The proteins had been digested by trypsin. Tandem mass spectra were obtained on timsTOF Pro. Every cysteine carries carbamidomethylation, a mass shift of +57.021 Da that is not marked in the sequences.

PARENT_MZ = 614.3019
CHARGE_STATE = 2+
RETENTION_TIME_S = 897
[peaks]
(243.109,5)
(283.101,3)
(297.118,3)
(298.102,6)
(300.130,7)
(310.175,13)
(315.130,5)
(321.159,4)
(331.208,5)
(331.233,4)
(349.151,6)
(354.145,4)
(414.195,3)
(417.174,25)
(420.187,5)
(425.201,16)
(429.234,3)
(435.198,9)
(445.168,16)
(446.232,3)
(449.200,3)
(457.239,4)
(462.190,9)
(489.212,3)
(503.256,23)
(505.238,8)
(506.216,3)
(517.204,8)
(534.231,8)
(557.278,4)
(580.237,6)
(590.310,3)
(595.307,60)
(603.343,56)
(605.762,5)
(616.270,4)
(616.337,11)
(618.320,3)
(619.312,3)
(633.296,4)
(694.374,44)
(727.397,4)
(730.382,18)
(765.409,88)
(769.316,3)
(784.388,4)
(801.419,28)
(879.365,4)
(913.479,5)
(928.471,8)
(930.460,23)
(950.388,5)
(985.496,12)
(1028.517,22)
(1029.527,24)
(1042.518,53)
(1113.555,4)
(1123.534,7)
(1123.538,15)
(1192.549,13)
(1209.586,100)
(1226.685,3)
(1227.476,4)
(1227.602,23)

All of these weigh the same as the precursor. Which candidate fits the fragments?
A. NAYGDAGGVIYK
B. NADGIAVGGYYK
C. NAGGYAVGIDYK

Selected: C, NAGGYAVGIDYK. Matched b and y fragment ions: 5 for A, 4 for B and 14 for C.

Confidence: very high
Marked peaks: 765.41 is y7; 595.31 is y5; 1042.52 is y10; 694.37 is y6; 1227.60 is parent; 425.20 is y3; 310.18 is y2; 985.50 is y9; 517.20 is b6-NH3; 928.47 is y8; 534.23 is b6; 300.13 is b4; 349.15 is internal-AGGY; 243.11 is b3; 616.27 is b7-NH3; 1113.56 is y11; 557.28 is y11²⁺; 633.30 is b7; 283.10 is b4-NH3; 449.20 is internal-GIDY